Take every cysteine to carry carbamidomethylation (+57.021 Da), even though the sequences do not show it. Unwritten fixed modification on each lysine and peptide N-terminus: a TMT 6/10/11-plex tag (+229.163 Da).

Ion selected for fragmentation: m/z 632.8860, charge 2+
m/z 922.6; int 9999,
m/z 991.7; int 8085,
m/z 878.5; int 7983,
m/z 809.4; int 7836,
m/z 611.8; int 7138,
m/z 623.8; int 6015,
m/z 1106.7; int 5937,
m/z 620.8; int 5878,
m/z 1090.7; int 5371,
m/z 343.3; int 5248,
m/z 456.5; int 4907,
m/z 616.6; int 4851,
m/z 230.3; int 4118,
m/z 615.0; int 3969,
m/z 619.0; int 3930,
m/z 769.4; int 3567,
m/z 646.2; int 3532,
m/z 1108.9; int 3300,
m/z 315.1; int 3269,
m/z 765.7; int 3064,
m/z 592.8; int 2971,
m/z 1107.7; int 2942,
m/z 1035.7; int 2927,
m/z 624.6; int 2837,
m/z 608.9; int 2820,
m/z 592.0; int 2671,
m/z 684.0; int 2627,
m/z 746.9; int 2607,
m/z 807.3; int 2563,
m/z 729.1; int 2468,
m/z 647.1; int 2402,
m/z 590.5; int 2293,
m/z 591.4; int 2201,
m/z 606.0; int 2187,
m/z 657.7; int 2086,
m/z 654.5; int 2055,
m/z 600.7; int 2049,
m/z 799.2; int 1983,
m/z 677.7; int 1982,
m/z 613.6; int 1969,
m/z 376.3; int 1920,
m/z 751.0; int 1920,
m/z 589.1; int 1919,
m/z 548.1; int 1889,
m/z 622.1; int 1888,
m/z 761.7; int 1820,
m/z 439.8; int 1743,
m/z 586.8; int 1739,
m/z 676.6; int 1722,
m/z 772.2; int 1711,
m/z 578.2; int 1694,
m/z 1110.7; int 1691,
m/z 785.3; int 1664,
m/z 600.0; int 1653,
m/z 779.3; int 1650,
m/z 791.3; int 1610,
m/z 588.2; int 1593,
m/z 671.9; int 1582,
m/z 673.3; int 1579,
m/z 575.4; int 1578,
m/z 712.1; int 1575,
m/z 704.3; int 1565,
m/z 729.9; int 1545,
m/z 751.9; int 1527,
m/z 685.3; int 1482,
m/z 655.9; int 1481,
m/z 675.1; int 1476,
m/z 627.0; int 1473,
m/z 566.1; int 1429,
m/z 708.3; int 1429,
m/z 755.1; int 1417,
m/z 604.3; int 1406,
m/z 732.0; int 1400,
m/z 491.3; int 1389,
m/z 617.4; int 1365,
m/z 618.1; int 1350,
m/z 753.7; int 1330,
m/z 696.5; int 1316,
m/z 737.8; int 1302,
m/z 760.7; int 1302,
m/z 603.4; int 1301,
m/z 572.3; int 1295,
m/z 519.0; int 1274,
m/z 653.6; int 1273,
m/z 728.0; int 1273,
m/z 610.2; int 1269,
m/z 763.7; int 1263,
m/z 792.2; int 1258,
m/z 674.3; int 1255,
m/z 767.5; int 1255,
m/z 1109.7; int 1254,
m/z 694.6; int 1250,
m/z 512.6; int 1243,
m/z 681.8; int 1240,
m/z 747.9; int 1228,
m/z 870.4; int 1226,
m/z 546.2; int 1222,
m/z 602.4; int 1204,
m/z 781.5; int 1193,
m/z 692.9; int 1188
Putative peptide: LLYGMALVR, 99%
Modified residues: only the fixed ones | Chemical formula: C56[13C]4H102N13[15N]O13S | Calculated mass: 1263.7576 Da | Error: -0.1 ppm | Intensity explained: 23% | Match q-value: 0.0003 | Protein: Ribosomal biogenesis protein LAS1L (LAS1L, Q9Y4W2) | Protein positions: 113-121
Peak annotations: 809.4 = y7; 922.6 = y8 +L; 343.3 = b1 +L; 456.5 = b2 +L; 878.5 = b6; 991.7 = b7 +L; 1090.7 = b8 +V; 623.8 = precursor-H2O++

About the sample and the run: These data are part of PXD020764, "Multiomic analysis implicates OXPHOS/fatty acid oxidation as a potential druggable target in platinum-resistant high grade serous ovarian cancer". Sample: Homo sapiens. Recorded for this sample: material: cells; health: high grade serous ovarian cancer; extract: acetyl-lysine peptide enrichment (acetylome); multiplexed conditions: cell line pairs (platinum-sensitive and resistant), carboplatin 8 h, 24 h or vehicle, plus bridge channel. The proteins had been digested by trypsin. For these measurements the instrument was Orbitrap Fusion and fragmentation was done by CID. The fragment scans are low resolution (about ±0.5 m/z).